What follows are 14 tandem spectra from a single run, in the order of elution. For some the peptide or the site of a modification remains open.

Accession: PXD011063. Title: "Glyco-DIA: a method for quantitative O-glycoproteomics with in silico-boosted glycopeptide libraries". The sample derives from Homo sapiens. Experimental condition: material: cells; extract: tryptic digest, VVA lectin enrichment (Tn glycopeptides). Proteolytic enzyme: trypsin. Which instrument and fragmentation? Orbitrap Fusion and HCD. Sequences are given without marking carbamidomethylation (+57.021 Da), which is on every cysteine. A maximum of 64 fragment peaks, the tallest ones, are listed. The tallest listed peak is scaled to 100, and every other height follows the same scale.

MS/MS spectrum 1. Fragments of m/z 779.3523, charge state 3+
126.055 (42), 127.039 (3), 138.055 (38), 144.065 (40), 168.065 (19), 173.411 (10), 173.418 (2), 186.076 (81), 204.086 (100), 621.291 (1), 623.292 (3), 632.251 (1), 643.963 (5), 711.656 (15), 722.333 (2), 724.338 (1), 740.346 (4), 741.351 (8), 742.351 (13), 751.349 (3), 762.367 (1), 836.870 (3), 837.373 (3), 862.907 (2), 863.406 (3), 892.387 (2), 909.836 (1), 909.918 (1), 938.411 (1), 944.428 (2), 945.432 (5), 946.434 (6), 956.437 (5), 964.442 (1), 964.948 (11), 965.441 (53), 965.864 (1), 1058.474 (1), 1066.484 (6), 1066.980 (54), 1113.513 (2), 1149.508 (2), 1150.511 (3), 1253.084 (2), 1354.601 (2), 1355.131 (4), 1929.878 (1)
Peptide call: no reliable match

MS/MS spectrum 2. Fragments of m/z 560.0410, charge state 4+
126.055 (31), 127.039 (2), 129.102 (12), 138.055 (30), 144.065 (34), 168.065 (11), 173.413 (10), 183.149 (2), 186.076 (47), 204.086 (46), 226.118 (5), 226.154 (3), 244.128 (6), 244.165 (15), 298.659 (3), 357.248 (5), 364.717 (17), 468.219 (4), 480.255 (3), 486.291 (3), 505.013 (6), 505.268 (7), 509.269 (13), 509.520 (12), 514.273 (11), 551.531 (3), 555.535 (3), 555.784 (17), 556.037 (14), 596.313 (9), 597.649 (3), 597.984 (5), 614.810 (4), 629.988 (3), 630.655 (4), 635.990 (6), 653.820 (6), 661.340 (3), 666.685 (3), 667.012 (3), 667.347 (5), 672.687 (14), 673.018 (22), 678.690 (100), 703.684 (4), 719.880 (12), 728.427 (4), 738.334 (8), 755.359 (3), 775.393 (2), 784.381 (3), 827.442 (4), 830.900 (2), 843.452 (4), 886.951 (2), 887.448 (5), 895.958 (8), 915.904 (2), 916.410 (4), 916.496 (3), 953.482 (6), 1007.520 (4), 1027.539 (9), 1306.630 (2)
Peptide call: KDHSKPISNPSDNKELPK + O-linked sugar of composition HexNAc1 (+203.079 Da) (site open)
Match confidence: fairly confident, 90%
Marked peaks: 129.102 [y1-H2O] | 138.055 [HexNAc fragment oxonium] | 144.065 [HexNAc fragment oxonium] | 168.065 [HexNAc-2H2O oxonium] | 186.076 [HexNAc-H2O oxonium] | 204.086 [HexNAc oxonium] | 226.118 [b2-H2O] | 226.154 [y2-H2O] | 244.128 [b2] | 244.165 [y2] | 298.659 [b5++] | 357.248 [y3] | 364.717 [y6++] | 468.219 [b4] | 480.255 [y13+++] | 486.291 [y4] | 505.268 [y9-H2O++] | 509.269 [Y0++++] | 509.520 [Y0++++ 13C] | 514.273 [y9++] | 596.313 [b5] | 614.810 [y11++] | 629.988 [b17+++] | 635.990 [y17+++] | 653.820 [b12++] | 678.690 [Y0+++] | 719.880 [y13++] | 728.427 [y6] | 827.442 [y15++] | 830.900 [b15-NH3++] | 843.452 [y7] | 886.951 [b16-H2O++] | 895.958 [b16++] | 953.482 [y17++] | 1007.520 [b9] | 1027.539 [y9] | 1306.630 [b12]

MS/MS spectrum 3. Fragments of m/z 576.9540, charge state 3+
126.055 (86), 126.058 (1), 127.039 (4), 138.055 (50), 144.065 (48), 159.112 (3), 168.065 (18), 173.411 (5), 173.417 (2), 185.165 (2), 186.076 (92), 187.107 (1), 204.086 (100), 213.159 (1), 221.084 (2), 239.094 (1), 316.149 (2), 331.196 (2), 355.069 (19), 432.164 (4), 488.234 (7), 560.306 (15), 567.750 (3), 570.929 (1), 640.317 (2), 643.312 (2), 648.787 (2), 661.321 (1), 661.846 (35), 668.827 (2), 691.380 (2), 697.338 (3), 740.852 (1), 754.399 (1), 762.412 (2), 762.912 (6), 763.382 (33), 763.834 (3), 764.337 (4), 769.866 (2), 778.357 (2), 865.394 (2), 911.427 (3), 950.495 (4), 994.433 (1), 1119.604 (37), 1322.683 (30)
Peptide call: SVEITMKPSK and O-linked sugar of composition HexNAc3 (+609.238 Da), position not fixed by the fragments
Match confidence: fairly confident, 90%
Marked peaks: 138.055 [HexNAc fragment oxonium] | 144.065 [HexNAc fragment oxonium] | 159.112 [a2] | 168.065 [HexNAc-2H2O oxonium] | 186.076 [HexNAc-H2O oxonium] | 187.107 [b2] | 204.086 [HexNAc oxonium] | 316.149 [b3] | 331.196 [y3] | 560.306 [Y0++] | 643.312 [b6-H2O] | 661.321 [b6] | 661.846 [Y1++] | 691.380 [y6] | 1119.604 [Y0] | 1322.683 [Y1]

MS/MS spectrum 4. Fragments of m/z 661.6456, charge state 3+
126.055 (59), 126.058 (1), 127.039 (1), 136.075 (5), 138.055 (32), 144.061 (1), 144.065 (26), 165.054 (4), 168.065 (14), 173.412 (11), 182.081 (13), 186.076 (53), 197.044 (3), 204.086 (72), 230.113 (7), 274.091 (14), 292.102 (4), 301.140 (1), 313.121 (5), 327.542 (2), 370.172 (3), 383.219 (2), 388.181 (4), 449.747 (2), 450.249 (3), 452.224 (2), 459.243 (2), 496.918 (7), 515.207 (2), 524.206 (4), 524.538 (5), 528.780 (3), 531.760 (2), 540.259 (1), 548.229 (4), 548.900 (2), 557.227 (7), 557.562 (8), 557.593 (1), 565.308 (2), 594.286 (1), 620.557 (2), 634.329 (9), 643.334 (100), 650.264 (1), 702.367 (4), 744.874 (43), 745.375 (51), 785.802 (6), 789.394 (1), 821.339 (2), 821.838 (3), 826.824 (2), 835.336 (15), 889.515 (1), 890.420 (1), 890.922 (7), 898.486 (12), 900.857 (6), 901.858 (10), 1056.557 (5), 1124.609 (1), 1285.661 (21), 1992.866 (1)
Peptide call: TQGTPVHLNYR, carrying O-linked sugar of composition HexNAc2NeuAc1 (+697.254 Da) at an undetermined site
Match confidence: fairly confident, 90%
Marked peaks: 136.075 [Imm-Y] | 138.055 [HexNAc fragment oxonium] | 144.065 [HexNAc fragment oxonium] | 168.065 [HexNAc-2H2O oxonium] | 186.076 [HexNAc-H2O oxonium] | 204.086 [HexNAc oxonium] | 230.113 [b2] | 274.091 [NeuAc-H2O oxonium] | 292.102 [NeuAc oxonium] | 370.172 [b4-H2O] | 388.181 [b4] | 449.747 [y7++] | 452.224 [y3] | 496.918 [Y1+++] | 528.780 [y9++] | 565.308 [y4] | 643.334 [Y0++] | 702.367 [y5] | 744.874 [Y1++] | 745.375 [Y1++ 13C] | 898.486 [y7] | 1056.557 [y9] | 1285.661 [Y0]

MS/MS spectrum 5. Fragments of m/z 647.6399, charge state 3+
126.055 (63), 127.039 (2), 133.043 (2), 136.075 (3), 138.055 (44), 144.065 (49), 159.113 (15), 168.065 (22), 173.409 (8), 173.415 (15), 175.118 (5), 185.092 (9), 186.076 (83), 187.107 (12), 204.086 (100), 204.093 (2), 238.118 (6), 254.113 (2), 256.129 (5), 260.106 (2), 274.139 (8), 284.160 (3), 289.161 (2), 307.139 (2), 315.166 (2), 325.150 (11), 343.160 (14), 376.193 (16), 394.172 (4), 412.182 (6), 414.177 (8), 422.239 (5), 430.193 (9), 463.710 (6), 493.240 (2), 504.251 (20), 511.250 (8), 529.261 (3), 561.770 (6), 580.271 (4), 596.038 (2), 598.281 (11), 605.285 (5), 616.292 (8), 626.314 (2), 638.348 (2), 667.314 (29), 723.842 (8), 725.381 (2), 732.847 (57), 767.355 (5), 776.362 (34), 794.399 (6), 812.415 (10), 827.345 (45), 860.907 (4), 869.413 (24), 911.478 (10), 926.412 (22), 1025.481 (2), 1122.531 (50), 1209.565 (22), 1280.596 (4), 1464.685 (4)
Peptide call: SVSPSASPVVCYQSNR with O-linked sugar of composition HexNAc1 (+203.079 Da) (unlocalised)
Match confidence: fairly confident, 90%
Marked peaks: 133.043 [Imm-C(cam)] | 136.075 [Imm-Y] | 138.055 [HexNAc fragment oxonium] | 144.065 [HexNAc fragment oxonium] | 159.113 [a2] | 168.065 [HexNAc-2H2O oxonium] | 175.118 [y1] | 185.092 [internal-SP] | 186.076 [HexNAc-H2O oxonium] | 187.107 [b2] | 204.086 [HexNAc oxonium] | 256.129 [b3-H2O] | 260.106 [internal-VC] | 274.139 [b3] | 284.160 [internal-VSP] | 289.161 [y2] | 343.160 [internal-SPSA] | 376.193 [y3] | 414.177 [y6++] | 463.710 [y7++] | 504.251 [y4] | 511.250 [b6-H2O] | 529.261 [b6] | 561.770 [y9++] | 598.281 [b7-H2O] | 605.285 [y10++] | 616.292 [b7] | 667.314 [y5] | 723.842 [y13-H2O++] | 732.847 [y13++] | 767.355 [y14-H2O++] | 776.362 [y14++] | 794.399 [b9-H2O] | 812.415 [b9] | 827.345 [y6] | 869.413 [Y0++] | 911.478 [b10] | 926.412 [y7] | 1025.481 [y8] | 1122.531 [y9] | 1209.565 [y10] | 1280.596 [y11] | 1464.685 [y13]

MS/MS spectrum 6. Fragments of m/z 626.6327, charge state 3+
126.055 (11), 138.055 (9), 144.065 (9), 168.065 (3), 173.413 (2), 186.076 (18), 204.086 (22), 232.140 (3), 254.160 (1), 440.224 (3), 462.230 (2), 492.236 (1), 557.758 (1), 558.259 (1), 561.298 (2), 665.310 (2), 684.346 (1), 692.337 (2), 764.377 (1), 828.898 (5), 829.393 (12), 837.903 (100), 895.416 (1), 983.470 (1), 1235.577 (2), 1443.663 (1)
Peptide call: RPGEPFNGQMVT(+203.08)EGR
Match confidence: fairly confident, 90%
Modifications: O-linked sugar of composition HexNAc1 on T12 | Chemical formula: C78H124N24O28S | Mass error: +1.3 ppm | Explained intensity: 85% | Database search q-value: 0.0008
Marked peaks: 138.055 [HexNAc fragment oxonium] | 144.065 [HexNAc fragment oxonium] | 168.065 [HexNAc-2H2O oxonium] | 186.076 [HexNAc-H2O oxonium] | 204.086 [HexNAc oxonium] | 232.140 [y2] | 254.160 [b2] | 440.224 [b4] | 462.230 [y4] | 492.236 [b9++] | 557.758 [b10++] | 558.259 [b10++ 13C] | 561.298 [y5] | 684.346 [b6] | 692.337 [y6] | 837.903 [Y0++] | 983.470 [b9] | 1235.577 [y11] | 1443.663 [b13]

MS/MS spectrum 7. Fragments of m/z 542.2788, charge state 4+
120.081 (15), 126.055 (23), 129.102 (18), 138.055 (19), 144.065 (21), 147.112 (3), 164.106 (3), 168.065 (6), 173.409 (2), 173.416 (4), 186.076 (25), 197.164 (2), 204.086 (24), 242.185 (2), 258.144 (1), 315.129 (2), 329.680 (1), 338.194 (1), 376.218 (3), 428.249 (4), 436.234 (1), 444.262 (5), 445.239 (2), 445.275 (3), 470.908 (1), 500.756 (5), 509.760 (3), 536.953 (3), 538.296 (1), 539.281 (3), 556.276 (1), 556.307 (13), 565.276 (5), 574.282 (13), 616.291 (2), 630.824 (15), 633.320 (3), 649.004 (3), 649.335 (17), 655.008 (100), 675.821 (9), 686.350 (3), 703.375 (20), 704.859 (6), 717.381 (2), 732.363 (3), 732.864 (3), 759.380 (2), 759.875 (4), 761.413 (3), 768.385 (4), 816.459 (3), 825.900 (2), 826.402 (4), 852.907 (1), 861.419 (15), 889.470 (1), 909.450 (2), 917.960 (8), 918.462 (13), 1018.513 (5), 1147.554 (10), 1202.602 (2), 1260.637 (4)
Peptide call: KLADQFLEEQKQET(+203.08)QK
Match confidence: fairly confident, 90%
Modifications: O-linked sugar of composition HexNAc1 on T14 | Chemical formula: C93H152N24O35 | Mass error: +0.4 ppm | Explained intensity: 82% | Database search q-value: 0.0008
Marked peaks: 120.081 [Imm-F] | 129.102 [y1-H2O] | 138.055 [HexNAc fragment oxonium] | 144.065 [HexNAc fragment oxonium] | 147.112 [y1] | 168.065 [HexNAc-2H2O oxonium] | 186.076 [HexNAc-H2O oxonium] | 204.086 [HexNAc oxonium] | 242.185 [b2] | 258.144 [y2-NH3] | 315.129 [internal-ADQ] | 376.218 [y3] | 428.249 [b4] | 436.234 [y7-H2O++] | 445.239 [y7++] | 500.756 [y8-H2O++] | 509.760 [y8++] | 538.296 [b5-H2O] | 539.281 [b5-NH3] | 556.307 [b5] | 565.276 [y9-H2O++] | 574.282 [y9++] | 616.291 [y5-NH3] | 630.824 [y10++] | 633.320 [y5] | 655.008 [Y0+++] | 686.350 [b6-NH3] | 703.375 [b6] | 759.380 [y12-H2O++] | 759.875 [y12-NH3++] | 761.413 [y6] | 768.385 [y12++] | 816.459 [b7] | 825.900 [y13++] | 826.402 [y13++ 13C] | 852.907 [y14-NH3++] | 861.419 [y14++] | 889.470 [y7] | 909.450 [y15-NH3++] | 917.960 [y15++] | 918.462 [y15++ 13C] | 1018.513 [y8] | 1147.554 [y9] | 1202.602 [b10] | 1260.637 [y10]

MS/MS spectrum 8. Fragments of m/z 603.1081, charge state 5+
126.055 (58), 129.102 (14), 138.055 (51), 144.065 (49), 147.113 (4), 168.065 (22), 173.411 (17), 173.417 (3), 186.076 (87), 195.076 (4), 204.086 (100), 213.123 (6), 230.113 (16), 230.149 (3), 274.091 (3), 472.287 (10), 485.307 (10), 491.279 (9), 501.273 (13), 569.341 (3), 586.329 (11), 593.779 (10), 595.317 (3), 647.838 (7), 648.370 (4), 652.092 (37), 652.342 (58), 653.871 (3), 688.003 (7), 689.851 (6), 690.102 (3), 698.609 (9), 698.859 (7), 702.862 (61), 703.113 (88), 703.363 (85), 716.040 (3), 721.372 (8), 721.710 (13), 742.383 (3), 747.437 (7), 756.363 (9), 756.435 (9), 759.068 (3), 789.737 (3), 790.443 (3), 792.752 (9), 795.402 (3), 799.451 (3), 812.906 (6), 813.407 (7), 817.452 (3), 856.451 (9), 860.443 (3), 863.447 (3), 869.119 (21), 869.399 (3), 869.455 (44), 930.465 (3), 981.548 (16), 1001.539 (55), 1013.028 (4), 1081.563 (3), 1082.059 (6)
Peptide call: TQTIHSTYSHQQVIPHVYPVAAK and O-linked sugar of composition HexNAc2 (+406.159 Da), position not fixed by the fragments
Match confidence: fairly confident, 90%
Marked peaks: 129.102 [y1-H2O] | 138.055 [HexNAc fragment oxonium] | 144.065 [HexNAc fragment oxonium] | 147.113 [y1] | 168.065 [HexNAc-2H2O oxonium] | 186.076 [HexNAc-H2O oxonium] | 204.086 [HexNAc oxonium] | 230.113 [b2] | 485.307 [y5] | 491.279 [y9++] | 648.370 [y6] | 652.092 [Y0++++] | 652.342 [Y0++++ 13C] | 702.862 [Y1++++] | 703.113 [Y1++++ 13C] | 703.363 [Y1++++ 13C2] | 721.372 [y19+++] | 721.710 [y19+++ 13C] | 747.437 [y7] | 756.363 [b13++] | 759.068 [y20+++] | 792.752 [y21+++] | 812.906 [b14++] | 813.407 [b14++ 13C] | 869.119 [Y0+++] | 869.455 [Y0+++ 13C] | 981.548 [y9] | 1013.028 [y18++] | 1081.563 [y19++] | 1082.059 [y19++ 13C]

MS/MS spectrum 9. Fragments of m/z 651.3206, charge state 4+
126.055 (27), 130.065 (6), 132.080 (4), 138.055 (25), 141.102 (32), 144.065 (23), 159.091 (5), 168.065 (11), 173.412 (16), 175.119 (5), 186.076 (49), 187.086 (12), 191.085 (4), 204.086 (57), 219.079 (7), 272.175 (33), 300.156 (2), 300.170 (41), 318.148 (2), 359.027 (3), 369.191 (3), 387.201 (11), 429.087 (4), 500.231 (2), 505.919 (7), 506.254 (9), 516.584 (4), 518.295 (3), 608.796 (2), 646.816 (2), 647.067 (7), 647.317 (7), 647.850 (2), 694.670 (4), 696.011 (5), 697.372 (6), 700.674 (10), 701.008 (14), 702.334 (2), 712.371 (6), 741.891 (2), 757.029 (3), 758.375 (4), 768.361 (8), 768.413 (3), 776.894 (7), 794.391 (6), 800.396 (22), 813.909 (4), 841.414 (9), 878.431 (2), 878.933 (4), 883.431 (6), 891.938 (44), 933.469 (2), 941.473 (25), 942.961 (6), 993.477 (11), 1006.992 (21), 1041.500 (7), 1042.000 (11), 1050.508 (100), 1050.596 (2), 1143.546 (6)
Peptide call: LWSMVTEEERPTTAAGTNLHR + O-linked sugar of composition HexNAc1 (+203.079 Da) (site open)
Match confidence: fairly confident, 90%
Marked peaks: 138.055 [HexNAc fragment oxonium] | 144.065 [HexNAc fragment oxonium] | 159.091 [Imm-W] | 168.065 [HexNAc-2H2O oxonium] | 175.119 [y1] | 186.076 [HexNAc-H2O oxonium] | 191.085 [internal-SM-CO] | 204.086 [HexNAc oxonium] | 219.079 [internal-SM] | 272.175 [a2] | 300.156 [internal-PTT] | 300.170 [b2] | 318.148 [internal-SMV] | 369.191 [b3-H2O] | 387.201 [b3] | 500.231 [b4-H2O] | 647.850 [y12++] | 697.372 [y6] | 700.674 [y19+++] | 701.008 [y19+++ 13C] | 712.371 [y13++] | 768.413 [y7] | 776.894 [y14++] | 800.396 [Y0+++] | 841.414 [y15++] | 883.431 [y16-NH3++] | 891.938 [y16++] | 941.473 [y17++] | 1006.992 [y18++] | 1041.500 [y19-H2O++] | 1042.000 [y19-NH3++] | 1050.508 [y19++] | 1143.546 [y20++]

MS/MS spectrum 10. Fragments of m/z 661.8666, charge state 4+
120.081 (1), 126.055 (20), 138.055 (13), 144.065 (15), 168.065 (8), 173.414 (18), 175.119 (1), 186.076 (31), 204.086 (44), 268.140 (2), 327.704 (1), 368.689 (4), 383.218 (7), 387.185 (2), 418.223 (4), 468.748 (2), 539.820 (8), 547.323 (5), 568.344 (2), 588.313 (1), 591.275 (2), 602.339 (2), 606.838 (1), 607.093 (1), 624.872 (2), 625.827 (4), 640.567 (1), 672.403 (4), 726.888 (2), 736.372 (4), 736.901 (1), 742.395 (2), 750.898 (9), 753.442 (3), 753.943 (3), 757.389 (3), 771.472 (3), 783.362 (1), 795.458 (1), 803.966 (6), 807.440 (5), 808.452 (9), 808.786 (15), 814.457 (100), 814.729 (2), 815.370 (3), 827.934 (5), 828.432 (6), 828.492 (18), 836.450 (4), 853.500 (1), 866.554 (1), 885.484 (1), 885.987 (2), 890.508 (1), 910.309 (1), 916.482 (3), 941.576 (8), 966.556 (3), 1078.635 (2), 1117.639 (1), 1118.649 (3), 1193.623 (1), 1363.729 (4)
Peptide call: QRPEPQVTGTVGLHLGVTPSVIR with O-linked sugar of composition HexNAc1 (+203.079 Da); the site is not settled
Match confidence: fairly confident, 90%
Marked peaks: 138.055 [HexNAc fragment oxonium] | 144.065 [HexNAc fragment oxonium] | 168.065 [HexNAc-2H2O oxonium] | 175.119 [y1] | 186.076 [HexNAc-H2O oxonium] | 204.086 [HexNAc oxonium] | 268.140 [b2-NH3] | 368.689 [b6++] | 418.223 [b7++] | 468.748 [b8++] | 539.820 [y10++] | 588.313 [b11-H2O++] | 624.872 [y12++] | 625.827 [b12++] | 672.403 [y6] | 736.372 [b6] | 750.898 [b14++] | 753.442 [y15++] | 753.943 [y15++ 13C] | 771.472 [y7] | 795.458 [y16-NH3++] | 803.966 [y16++] | 807.440 [b15++] | 814.457 [Y0+++] | 828.492 [y8] | 853.500 [y17++] | 885.484 [b17++] | 885.987 [b17++ 13C] | 941.576 [y9] | 1078.635 [y10] | 1193.623 [b11] | 1363.729 [b13]

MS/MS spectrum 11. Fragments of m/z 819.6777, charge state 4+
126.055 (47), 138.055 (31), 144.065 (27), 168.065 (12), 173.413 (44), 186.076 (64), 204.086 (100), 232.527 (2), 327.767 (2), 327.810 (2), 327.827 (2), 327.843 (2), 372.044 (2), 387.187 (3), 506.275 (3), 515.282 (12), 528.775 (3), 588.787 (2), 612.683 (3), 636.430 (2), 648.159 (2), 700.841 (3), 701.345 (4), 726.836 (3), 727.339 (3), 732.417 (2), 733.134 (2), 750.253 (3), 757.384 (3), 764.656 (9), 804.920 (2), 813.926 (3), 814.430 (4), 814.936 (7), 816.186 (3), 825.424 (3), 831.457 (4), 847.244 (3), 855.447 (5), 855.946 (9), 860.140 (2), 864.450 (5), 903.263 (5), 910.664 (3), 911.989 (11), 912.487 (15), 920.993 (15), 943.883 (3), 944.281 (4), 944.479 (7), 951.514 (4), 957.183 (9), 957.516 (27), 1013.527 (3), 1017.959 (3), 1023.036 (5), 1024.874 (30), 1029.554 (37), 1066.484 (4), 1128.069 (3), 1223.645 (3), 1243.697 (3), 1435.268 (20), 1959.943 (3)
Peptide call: unknown

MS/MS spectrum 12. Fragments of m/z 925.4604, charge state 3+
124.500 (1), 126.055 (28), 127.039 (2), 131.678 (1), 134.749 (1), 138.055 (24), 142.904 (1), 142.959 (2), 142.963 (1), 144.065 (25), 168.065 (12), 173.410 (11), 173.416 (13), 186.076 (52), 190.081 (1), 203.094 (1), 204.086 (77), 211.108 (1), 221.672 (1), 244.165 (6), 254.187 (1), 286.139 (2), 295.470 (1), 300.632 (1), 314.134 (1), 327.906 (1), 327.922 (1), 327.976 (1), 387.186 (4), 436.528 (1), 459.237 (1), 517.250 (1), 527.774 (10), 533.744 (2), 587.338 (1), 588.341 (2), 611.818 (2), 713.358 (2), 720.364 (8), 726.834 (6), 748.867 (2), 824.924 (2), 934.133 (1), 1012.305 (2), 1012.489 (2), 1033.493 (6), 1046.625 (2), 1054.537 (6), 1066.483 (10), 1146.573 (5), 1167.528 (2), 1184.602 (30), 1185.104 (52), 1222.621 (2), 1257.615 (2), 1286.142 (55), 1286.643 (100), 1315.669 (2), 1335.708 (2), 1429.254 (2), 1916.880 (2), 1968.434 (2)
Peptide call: no confident match

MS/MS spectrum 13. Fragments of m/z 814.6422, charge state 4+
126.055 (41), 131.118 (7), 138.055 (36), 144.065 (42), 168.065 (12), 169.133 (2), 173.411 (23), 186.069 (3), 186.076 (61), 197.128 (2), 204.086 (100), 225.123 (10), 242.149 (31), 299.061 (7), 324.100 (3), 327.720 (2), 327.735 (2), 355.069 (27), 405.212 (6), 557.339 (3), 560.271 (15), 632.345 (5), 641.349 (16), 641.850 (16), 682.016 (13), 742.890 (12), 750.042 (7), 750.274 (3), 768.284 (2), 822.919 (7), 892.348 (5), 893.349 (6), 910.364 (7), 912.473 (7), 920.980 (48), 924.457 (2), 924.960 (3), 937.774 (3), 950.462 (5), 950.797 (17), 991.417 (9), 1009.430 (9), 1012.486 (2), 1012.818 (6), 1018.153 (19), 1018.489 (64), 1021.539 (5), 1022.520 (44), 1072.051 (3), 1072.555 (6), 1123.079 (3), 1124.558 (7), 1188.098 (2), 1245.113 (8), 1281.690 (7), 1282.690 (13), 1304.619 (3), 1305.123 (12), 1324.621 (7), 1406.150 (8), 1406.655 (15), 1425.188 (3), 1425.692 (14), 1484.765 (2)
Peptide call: no confident match

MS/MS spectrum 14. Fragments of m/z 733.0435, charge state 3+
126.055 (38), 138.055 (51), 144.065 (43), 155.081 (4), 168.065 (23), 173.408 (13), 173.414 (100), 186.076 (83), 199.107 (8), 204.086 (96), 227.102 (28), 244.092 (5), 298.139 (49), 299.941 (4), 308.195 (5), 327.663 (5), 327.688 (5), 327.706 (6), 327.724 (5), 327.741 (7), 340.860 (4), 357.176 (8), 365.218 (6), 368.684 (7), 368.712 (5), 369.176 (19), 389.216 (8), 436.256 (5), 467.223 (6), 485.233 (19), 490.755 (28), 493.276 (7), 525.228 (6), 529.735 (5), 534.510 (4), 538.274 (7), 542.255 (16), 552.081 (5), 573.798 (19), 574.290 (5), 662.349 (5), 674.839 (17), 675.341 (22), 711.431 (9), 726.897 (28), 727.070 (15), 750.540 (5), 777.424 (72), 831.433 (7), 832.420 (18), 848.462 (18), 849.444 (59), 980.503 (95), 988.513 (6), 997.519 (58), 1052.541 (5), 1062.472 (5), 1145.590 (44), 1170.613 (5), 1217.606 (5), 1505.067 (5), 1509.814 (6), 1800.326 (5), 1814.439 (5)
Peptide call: not identified